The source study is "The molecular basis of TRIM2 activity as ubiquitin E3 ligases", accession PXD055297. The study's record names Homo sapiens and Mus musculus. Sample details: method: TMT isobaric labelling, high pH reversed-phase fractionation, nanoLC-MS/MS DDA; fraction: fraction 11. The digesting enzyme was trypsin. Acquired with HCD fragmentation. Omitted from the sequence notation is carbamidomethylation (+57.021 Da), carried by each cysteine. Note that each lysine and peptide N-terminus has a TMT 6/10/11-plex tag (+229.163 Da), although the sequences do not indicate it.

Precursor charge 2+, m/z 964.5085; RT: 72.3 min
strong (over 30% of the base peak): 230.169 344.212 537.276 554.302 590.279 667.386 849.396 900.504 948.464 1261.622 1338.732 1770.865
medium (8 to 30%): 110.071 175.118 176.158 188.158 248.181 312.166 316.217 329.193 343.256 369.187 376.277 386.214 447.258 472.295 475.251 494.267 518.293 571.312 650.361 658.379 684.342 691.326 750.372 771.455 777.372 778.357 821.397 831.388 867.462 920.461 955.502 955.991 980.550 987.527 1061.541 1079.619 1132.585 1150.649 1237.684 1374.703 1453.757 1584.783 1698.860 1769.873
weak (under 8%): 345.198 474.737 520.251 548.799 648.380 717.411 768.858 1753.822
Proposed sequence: NMDTSAVLAEIPAGPGR
Confidence in the match: high
Alternatives: none close
Mods: only the fixed ones
Elemental formula: C79[13C]4H139N22[15N]O27S
Theoretical neutral mass: 1927.0036 Da
Backbone bonds with an ion: 14 of 16
Ions assigned: 230.169 (whole tag) | 590.279 (b3) | 554.302 (y6) | 667.386 (y7) | 849.396 (b6) | 948.464 (b7) | 1338.732 (y14) | 1261.622 (b10) | 344.212 (b1) | 537.276 (y6-17) | 778.357 (b5) | 1132.585 (b9) | 980.550 (y10) | 1061.541 (b8) | 1453.757 (y15) | 867.462 (y9) | 691.326 (b4) | 316.217 (a1) | 175.118 (y1) | 1237.684 (y13) | 386.214 (y4) | 312.166 (y3-17) | 1079.619 (y11) | 475.251 (b2) | 955.991 (prec-17^2) | 955.502 (prec-18^2) | 1150.649 (y12) | 1584.783 (y16) | 329.193 (y3) | 447.258 (a2) | 369.187 (y4-17) | 650.361 (y7-17) | 831.388 (b6-18) | 821.397 (a6) | 920.461 (a7) | 1374.703 (b11)